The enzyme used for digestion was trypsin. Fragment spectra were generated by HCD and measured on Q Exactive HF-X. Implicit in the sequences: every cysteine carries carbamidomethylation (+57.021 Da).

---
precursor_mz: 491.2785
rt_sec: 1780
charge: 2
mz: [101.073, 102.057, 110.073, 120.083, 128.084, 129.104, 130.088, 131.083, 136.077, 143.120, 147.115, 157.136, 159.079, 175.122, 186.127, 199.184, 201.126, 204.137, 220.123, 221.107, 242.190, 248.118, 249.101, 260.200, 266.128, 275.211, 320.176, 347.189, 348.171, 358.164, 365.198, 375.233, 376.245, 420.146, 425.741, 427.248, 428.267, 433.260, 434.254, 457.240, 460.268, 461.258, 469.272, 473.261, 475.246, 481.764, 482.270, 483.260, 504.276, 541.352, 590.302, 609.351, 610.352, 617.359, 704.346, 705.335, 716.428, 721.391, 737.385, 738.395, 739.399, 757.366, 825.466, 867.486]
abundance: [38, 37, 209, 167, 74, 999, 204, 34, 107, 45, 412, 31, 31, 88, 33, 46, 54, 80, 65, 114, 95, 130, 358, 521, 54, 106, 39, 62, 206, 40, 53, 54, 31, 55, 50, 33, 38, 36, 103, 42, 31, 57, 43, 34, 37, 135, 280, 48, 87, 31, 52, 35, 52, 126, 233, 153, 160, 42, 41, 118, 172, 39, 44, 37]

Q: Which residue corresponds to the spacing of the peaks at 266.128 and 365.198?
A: The separation is 99.070, consistent with valine (V) at residue mass 99.068.

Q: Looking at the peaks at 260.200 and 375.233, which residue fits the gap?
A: Here the gap is 115.033, a match for aspartate (D) with its residue mass of 115.027.

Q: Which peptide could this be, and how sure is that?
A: QHVIEDIK
Reliability: near certain

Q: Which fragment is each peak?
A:
y(1) 147.12
y(2) 260.20
y(3) 375.23
y(4) 504.28
y(5) 617.36
y(6) 716.43
y(7)++ 427.25
b(2) 266.13
b(3) 365.20
y(1)-H2O 129.10
y(1)-NH3 130.09
y(2)-H2O 242.19
b(2)-H2O 248.12
b(2)-NH3 249.10
b(3)-H2O 347.19
b(3)-NH3 348.17
b(4)-NH3 461.26
b(5)-NH3 590.30
b(6)-H2O 704.35
b(6)-NH3 705.34
a(1) 101.07
precursor-H2O++ 482.27
int(IED) 358.16
imm(E) 102.06
imm(H) 110.07

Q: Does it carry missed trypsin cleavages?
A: Missed sites: 0.

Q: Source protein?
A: Esterase (CKN69_02800, A0A5F0MGA9, Carnobacterium divergens), residues 87 to 94 (other genes whose proteins hold it: 1).

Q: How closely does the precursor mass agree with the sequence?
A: Calculated m/z 491.2718 implies an error of +13.6 ppm.

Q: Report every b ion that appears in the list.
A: b2 and b3.